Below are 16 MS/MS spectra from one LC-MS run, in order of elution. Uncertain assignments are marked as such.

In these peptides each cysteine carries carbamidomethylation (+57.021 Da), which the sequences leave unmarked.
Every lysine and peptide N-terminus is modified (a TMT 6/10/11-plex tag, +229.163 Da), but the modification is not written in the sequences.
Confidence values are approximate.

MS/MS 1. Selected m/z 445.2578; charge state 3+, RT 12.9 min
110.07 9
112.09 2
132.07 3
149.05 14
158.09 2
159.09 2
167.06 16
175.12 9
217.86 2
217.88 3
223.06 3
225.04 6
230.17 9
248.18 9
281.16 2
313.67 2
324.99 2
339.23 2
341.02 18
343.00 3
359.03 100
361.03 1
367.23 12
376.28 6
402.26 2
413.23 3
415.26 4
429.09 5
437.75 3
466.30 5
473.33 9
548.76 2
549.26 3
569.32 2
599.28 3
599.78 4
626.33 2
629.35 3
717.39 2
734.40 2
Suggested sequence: HHGWNPK
Confidence in the match: good
Could also be: n/a
Modified residues: only the fixed ones; Order taken from the database: H2-G3, W4-N5
Fragment annotation: {"376.28": "y1", "473.33": "y2", "367.23": "b1", "281.16": "b3++", "339.23": "a1", "110.07": "immonium H", "159.09": "immonium W", "230.17": "tag ion"}

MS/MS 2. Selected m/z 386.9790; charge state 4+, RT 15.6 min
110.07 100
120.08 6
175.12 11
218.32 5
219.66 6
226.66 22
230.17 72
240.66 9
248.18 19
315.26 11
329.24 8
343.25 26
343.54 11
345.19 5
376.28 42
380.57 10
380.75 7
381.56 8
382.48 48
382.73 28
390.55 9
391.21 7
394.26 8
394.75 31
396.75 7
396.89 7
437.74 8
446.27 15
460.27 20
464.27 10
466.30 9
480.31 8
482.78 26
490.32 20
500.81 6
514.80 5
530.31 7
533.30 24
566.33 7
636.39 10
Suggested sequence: IHTGDRPYK
Confidence in the match: firm
Could also be: n/a
Modified residues: only the fixed ones; Order taken from the database: G4-D5, P7-Y8
Fragment annotation: {"376.28": "y1", "636.39": "y3", "396.75": "y4++", "482.78": "y6++", "533.30": "y7++", "343.25": "b1", "480.31": "b2", "240.66": "b2++", "390.55": "b8+++", "315.26": "a1", "382.48": "parent-H2O++++", "382.73": "parent-NH3++++", "110.07": "immonium H", "230.17": "tag ion"}

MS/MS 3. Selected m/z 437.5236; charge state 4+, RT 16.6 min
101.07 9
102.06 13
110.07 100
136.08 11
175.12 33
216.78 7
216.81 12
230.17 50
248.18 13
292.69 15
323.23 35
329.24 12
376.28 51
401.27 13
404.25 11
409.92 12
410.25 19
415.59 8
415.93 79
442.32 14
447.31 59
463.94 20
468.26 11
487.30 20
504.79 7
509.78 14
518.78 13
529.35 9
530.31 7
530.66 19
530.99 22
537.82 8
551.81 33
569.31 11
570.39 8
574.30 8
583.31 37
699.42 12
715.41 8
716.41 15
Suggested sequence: KEQEELRK
Confidence in the match: good
Could also be: n/a
Modified residues: only the fixed ones; Order taken from the database: K1-E5, L6-R7
Fragment annotation: {"376.28": "y1", "323.23": "y3++", "551.81": "b5++", "101.07": "immonium Q", "102.06": "immonium E", "230.17": "tag ion"}

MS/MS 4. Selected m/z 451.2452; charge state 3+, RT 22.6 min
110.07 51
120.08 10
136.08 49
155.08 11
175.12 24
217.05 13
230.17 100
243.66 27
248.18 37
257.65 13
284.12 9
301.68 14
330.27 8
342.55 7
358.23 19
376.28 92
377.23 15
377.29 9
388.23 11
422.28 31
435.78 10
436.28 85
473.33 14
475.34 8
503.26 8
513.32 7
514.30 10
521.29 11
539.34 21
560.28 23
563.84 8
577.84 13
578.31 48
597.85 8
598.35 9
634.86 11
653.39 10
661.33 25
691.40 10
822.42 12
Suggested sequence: QYGITGDNVR
Confidence in the match: firm
Could also be: n/a
Modified residues: only the fixed ones; Order taken from the database: N8-V9
Fragment annotation: {"175.12": "y1", "388.23": "y3", "503.26": "y4", "560.28": "y5", "661.33": "y6", "358.23": "b1", "521.29": "b2", "578.31": "b3", "691.40": "b4", "136.08": "immonium Y", "230.17": "tag ion"}

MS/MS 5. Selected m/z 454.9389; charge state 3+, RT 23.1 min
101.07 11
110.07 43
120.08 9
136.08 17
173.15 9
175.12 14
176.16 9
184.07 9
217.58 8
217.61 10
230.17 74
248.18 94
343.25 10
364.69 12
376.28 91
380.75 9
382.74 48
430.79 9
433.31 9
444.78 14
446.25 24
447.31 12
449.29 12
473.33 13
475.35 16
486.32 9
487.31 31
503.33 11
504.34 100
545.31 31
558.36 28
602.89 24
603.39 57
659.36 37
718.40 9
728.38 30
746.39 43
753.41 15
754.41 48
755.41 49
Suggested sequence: ESVNSIQK
Confidence in the match: firm
Could also be: n/a
Modified residues: only the fixed ones; Order taken from the database: E1-S2
Fragment annotation: {"376.28": "y1", "504.34": "y2", "446.25": "b2", "545.31": "b3", "659.36": "b4", "746.39": "b5", "486.32": "y2-H2O", "487.31": "y2-NH3", "728.38": "b5-H2O", "718.40": "a5", "101.07": "immonium Q", "230.17": "tag ion"}

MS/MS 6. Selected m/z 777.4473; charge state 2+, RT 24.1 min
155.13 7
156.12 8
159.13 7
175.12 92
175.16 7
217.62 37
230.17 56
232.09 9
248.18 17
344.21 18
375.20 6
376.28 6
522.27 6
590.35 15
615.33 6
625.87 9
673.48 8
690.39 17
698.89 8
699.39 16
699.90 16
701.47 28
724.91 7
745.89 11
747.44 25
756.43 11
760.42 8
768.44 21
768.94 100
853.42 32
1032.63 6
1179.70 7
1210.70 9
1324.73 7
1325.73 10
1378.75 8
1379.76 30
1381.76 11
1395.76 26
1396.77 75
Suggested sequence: NKPAYFAER
Confidence in the match: firm
Could also be: n/a
Modified residues: only the fixed ones; Order taken from the database: P3-Y5
Fragment annotation: {"175.12": "y1", "375.20": "y3", "522.27": "y4", "853.42": "y7", "344.21": "b1", "701.47": "b2", "1032.63": "b5", "1179.70": "b6", "590.35": "b6++", "625.87": "b7++", "690.39": "b8++", "673.48": "a2", "768.44": "parent-H2O++", "768.94": "parent-NH3++", "230.17": "tag ion"}

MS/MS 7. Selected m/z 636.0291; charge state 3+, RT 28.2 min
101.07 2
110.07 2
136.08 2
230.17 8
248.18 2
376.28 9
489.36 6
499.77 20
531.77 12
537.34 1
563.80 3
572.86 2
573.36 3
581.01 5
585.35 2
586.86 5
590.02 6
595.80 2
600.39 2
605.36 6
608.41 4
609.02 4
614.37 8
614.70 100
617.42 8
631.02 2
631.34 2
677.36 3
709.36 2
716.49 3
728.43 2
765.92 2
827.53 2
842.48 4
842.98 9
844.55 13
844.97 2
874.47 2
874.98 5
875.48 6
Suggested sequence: M[Oxidation]MRPVSDQVQIK
Confidence in the match: tentative
Could also be: MM[Oxidation]RPVSDQVQIK, speculative
Fragment annotation (best match): {"376.28": "y1", "489.36": "y2", "617.42": "y3", "716.49": "y4", "844.55": "y5", "531.77": "b7++", "595.80": "b8++", "709.36": "b10++", "600.39": "y3-NH3", "614.70": "parent-CH4SO+++", "101.07": "immonium Q", "230.17": "tag ion"}

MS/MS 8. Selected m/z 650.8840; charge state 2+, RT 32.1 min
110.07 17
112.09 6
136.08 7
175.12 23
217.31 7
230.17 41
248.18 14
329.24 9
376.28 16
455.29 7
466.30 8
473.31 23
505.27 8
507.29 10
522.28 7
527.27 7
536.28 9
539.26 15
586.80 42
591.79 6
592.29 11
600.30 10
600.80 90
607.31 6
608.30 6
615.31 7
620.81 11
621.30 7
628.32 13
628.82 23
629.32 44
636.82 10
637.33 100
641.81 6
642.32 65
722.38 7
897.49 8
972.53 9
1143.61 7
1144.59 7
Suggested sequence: VHLPSSIYR
Confidence in the match: good
Could also be: n/a
Modified residues: only the fixed ones; Order taken from the database: P4-Y8
Fragment annotation: {"175.12": "y1", "722.38": "y6", "972.53": "y8", "329.24": "b1", "466.30": "b2", "608.30": "y5-NH3", "110.07": "immonium H", "112.09": "immonium R-NH3", "136.08": "immonium Y", "230.17": "tag ion"}

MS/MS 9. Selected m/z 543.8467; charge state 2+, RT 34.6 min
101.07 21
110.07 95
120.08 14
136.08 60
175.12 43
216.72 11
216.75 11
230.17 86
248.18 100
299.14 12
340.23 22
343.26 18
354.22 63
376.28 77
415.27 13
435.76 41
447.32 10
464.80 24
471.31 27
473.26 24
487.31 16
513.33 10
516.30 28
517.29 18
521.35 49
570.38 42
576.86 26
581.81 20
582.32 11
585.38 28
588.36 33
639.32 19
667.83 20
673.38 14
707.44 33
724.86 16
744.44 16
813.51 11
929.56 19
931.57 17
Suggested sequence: LSIAQAVR
Confidence in the match: good
Could also be: n/a
Modified residues: only the fixed ones; Order taken from the database: S2-A6
Fragment annotation: {"175.12": "y1", "744.44": "y7", "343.26": "b1", "813.51": "b6", "101.07": "immonium Q", "230.17": "tag ion"}

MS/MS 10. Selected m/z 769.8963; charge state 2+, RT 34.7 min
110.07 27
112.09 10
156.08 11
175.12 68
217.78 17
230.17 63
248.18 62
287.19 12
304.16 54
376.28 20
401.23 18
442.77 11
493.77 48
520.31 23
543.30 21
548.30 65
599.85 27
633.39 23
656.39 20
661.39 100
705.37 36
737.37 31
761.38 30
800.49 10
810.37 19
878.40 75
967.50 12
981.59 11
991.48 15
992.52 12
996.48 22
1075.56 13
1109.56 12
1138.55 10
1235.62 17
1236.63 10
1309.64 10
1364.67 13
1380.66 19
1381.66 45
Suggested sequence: GNFIPYANEER
Confidence in the match: firm
Could also be: n/a
Modified residues: only the fixed ones; Order taken from the database: P5-E9
Fragment annotation: {"175.12": "y1", "304.16": "y2", "878.40": "y7", "991.48": "y8", "1138.55": "y9", "287.19": "b1", "401.23": "b2", "548.30": "b3", "661.39": "b4", "1235.62": "b9", "1364.67": "b10", "520.31": "a3", "633.39": "a4", "761.38": "parent-NH3++", "112.09": "immonium R-NH3", "230.17": "tag ion"}

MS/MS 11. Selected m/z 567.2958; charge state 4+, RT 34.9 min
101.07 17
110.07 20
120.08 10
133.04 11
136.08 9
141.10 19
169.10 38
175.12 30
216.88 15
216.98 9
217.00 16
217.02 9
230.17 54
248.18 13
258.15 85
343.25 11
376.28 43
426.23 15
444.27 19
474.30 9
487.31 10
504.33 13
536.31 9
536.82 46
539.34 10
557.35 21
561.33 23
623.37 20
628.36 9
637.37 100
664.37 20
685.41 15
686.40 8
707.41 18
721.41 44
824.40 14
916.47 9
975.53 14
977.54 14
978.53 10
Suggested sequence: DVLQAETSQQLCCQK
Confidence in the match: firm
Could also be: n/a
Modified residues: only the fixed ones; Order taken from the database: D1-V2, A5-L11
Fragment annotation: {"376.28": "y1", "504.33": "y2", "664.37": "y3", "824.40": "y4", "444.27": "b2", "557.35": "b3", "685.41": "b4", "487.31": "y2-NH3", "539.34": "b3-H2O", "101.07": "immonium Q", "133.04": "immonium C(cam)", "230.17": "tag ion"}

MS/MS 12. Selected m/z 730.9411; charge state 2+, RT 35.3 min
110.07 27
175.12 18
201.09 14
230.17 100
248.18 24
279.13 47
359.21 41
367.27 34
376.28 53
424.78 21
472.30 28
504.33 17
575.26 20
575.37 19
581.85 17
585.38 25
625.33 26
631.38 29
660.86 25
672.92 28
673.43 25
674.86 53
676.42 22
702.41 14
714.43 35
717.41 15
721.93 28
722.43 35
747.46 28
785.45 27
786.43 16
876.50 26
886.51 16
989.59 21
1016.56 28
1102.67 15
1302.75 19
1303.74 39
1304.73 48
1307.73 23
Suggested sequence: ELLEATAQK
Confidence in the match: firm
Could also be: n/a
Modified residues: only the fixed ones; Order taken from the database: none
Fragment annotation: {"376.28": "y1", "504.33": "y2", "575.37": "y3", "676.42": "y4", "747.46": "y5", "876.50": "y6", "989.59": "y7", "1102.67": "y8", "359.21": "b1", "472.30": "b2", "585.38": "b3", "714.43": "b4", "886.51": "b6", "721.93": "parent-H2O++", "722.43": "parent-NH3++", "230.17": "tag ion"}

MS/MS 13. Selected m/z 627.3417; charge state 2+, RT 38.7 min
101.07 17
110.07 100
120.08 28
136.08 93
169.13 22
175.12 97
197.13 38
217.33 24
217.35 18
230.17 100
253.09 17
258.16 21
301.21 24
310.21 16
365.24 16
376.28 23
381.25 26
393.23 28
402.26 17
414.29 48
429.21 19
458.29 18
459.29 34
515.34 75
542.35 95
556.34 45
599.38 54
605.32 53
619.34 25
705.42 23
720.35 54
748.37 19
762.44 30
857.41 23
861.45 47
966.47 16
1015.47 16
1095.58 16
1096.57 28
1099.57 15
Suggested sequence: YPEEFALR
Confidence in the match: firm
Could also be: n/a
Modified residues: only the fixed ones; Order taken from the database: P2-E4, F5-A6
Fragment annotation: {"175.12": "y1", "861.45": "y7", "393.23": "b1", "748.37": "b4", "966.47": "b6", "365.24": "a1", "120.08": "immonium F", "136.08": "immonium Y", "230.17": "tag ion"}
Probably mixed in: AIQYGTSAHDWMLR (3+), giving b2 414.29, b3 542.35, y4 605.32, b4 705.42, y5 720.35, y6 857.41, y8 1015.47

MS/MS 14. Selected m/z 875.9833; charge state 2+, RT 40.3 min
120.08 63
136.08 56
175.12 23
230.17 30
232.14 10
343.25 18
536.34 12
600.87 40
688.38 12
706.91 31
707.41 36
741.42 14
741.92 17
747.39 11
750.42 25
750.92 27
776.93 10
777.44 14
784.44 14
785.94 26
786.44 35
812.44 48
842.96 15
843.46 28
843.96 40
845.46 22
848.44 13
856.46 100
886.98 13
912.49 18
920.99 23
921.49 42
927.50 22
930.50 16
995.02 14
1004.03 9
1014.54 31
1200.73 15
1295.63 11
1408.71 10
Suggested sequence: IISSNQELIYEGR
Confidence in the match: good
Could also be: n/a
Modified residues: only the fixed ones; Order taken from the database: S3-E7, L8-E11
Fragment annotation: {"175.12": "y1", "232.14": "y2", "750.42": "y6", "1295.63": "y11", "1408.71": "y12", "343.25": "b1", "136.08": "immonium Y", "230.17": "tag ion"}
Probably mixed in: KLELEEPDSANSSFYSTQSAPASQANLR (4+), giving y6 688.38, y8 856.46, y9 927.50, y10 1014.54, b6 1200.73

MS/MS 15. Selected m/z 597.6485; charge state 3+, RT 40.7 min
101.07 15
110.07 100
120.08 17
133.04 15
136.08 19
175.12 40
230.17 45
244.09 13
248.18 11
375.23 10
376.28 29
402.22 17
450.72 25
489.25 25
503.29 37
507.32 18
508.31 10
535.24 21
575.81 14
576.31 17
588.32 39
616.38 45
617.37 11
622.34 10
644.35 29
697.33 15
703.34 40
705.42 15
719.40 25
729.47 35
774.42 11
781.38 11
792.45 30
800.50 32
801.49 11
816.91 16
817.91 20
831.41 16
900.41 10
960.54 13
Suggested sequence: GDSVDQCALIQSIR
Confidence in the match: firm
Could also be: n/a
Modified residues: only the fixed ones; Order taken from the database: G1-D2, S12-I13
Fragment annotation: {"175.12": "y1", "375.23": "y3", "503.29": "y4", "616.38": "y5", "729.47": "y6", "800.50": "y7", "960.54": "y8", "402.22": "b2", "489.25": "b3", "588.32": "b4", "703.34": "b5", "831.41": "b6", "101.07": "immonium Q", "133.04": "immonium C(cam)", "230.17": "tag ion"}

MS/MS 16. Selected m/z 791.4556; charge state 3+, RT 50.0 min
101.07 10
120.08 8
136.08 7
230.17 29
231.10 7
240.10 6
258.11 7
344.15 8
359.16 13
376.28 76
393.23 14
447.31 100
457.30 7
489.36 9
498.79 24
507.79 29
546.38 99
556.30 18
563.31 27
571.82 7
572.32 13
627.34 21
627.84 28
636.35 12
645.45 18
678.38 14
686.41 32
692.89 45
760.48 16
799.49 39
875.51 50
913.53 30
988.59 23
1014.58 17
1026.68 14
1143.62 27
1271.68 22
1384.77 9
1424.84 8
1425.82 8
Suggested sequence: VQTQLNTEQLIDDVVAK
Confidence in the match: firm
Could also be: n/a
Modified residues: only the fixed ones; Order taken from the database: V1-Q2, T3-Q4
Fragment annotation: {"376.28": "y1", "447.31": "y2", "546.38": "y3", "645.45": "y4", "760.48": "y5", "875.51": "y6", "988.59": "y7", "457.30": "b2", "686.41": "b4", "799.49": "b5", "913.53": "b6", "1014.58": "b7", "1143.62": "b8", "1271.68": "b9", "1384.77": "b10", "231.10": "int TE", "240.10": "int EQ-H2O", "258.11": "int EQ", "344.15": "int IDD", "359.16": "int TEQ", "101.07": "immonium Q", "230.17": "tag ion"}

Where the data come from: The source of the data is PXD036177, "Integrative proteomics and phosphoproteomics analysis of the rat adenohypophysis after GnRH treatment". Sample from Rattus norvegicus. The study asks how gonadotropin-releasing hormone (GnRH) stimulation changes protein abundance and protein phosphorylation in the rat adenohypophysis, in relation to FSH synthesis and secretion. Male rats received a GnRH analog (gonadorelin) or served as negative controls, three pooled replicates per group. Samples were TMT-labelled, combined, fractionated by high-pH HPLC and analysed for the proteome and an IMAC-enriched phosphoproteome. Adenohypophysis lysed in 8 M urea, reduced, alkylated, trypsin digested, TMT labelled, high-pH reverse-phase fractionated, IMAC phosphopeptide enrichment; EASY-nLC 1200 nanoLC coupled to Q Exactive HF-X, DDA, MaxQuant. Sample details: material: adenohypophysis; multiplexed conditions: negative control and GnRH (gonadorelin) treated. Enzyme: trypsin. Ion dissociation was performed by HCD.